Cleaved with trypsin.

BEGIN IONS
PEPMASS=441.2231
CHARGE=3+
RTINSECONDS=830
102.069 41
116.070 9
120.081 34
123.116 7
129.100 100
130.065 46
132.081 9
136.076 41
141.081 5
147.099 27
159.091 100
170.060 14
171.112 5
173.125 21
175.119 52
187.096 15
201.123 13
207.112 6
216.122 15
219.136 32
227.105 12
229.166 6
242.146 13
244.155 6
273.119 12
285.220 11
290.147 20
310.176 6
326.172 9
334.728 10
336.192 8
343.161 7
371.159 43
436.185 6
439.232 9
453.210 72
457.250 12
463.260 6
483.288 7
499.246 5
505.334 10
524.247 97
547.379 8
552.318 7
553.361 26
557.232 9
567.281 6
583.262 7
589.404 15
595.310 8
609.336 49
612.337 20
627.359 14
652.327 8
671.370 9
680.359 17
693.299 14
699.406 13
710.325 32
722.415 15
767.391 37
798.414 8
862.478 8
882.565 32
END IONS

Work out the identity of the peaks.
175.119 = y1 | 290.147 = y2 | 453.210 = y3 | 227.105 = y3^2 | 524.247 = y4 | 710.325 = y5 | 483.288 = b5 | 242.146 = b5^2 | 612.337 = b6 | 798.414 = b7 | 273.119 = y2-17 | 436.185 = y3-17 | 693.299 = y5-17 | 595.310 = b6-17 | 371.159 = int. PSGE | 557.232 = int. PSGEW | 136.076 = imm Y | 159.091 = imm W

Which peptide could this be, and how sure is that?
1) KLPSGEWAYDR, probability 0.99

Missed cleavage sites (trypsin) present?
1; cleavage was missed after K1.